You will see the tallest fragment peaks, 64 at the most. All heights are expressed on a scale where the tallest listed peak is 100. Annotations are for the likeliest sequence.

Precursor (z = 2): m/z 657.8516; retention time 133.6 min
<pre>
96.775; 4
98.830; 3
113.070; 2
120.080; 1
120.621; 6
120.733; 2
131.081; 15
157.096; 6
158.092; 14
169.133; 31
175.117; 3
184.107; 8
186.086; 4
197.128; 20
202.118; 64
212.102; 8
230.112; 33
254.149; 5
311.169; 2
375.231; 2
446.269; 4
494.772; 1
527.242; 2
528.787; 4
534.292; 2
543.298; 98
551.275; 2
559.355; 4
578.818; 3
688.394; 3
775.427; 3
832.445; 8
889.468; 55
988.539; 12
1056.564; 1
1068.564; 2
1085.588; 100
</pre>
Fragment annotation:
175.117	y1 +R
375.231	y3 +SL
446.269	y4 +A
559.355	y5 +L
688.394	y6 +E
775.427	y7 +S
832.445	y8 +G
889.468	y9 +G
988.539	y10 +V
494.772	y10 2+
1085.588	y11 +P
543.298	y11 2+
578.818	y12 2+ +A
230.112	b2 +[Carbamidomethyl]-TA
158.092	y1-NH3
1068.564	y11-NH3
534.292	y11-H2O 2+
212.102	b2-H2O
131.081	a1
202.118	a2
157.096	int. VG
169.133	int. PV-CO
197.128	int. PV
254.149	int. PVG
311.169	int. PVGG
527.242	int. PVGGSE
Peptide: [Carbamidomethyl]-TAPVGGSELASLR
Certainty: 80%
Precursor neutral mass: 1313.689 Da

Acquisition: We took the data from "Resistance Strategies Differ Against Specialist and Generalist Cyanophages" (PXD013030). Digestion protease: trypsin. MS instrument: Q Exactive | fragmentation: HCD.